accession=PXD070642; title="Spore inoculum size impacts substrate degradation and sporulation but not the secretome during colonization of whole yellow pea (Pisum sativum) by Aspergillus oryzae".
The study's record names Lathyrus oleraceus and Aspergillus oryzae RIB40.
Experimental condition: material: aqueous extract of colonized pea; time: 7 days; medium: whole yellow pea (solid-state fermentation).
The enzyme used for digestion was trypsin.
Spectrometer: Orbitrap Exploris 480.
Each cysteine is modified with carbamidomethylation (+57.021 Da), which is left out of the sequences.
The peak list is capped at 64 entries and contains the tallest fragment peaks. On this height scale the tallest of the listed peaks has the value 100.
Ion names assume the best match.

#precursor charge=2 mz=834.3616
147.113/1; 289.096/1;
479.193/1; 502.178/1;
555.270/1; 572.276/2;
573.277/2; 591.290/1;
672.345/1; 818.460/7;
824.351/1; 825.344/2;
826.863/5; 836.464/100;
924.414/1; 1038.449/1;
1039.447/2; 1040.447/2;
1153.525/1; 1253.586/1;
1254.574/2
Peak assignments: {"147.113": "y1", "479.193": "y4", "289.096": "b2", "825.344": "precursor-H2O^2"}
Match: QCQTIDVACICGDK, possible
Precursor neutral mass: 1666.709 Da